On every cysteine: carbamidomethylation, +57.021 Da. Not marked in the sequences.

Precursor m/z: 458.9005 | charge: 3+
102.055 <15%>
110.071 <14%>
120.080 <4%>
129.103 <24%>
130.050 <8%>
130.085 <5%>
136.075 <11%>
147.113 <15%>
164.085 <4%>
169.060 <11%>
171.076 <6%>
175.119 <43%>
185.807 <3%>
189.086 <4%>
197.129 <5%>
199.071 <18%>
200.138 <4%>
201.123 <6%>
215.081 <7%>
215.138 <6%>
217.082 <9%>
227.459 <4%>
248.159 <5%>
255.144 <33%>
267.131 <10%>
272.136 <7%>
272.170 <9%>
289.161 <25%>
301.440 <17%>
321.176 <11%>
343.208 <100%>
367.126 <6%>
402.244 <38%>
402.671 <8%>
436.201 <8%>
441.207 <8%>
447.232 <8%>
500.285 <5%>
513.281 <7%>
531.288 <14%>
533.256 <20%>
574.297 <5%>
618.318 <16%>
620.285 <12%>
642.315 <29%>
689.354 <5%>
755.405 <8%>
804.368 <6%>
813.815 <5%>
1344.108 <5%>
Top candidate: NLREEISPDSSK, 99%
Mods: none; Error: +0.7 ppm; Stretches of unproven order: N1-E4
Assignments:
642.315	b5
129.103	y1-H2O
533.256	y5
102.055	immonium E
147.113	y1
620.285	y6
321.176	y3
267.131	y5 2+
436.201	y4
755.405	b6
513.281	b4
130.085	y1-NH3
200.138	a2

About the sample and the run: The material is from Sus scrofa domesticus. For digestion, trypsin was used. For these measurements the instrument was Q Exactive HF and fragmentation was done by HCD.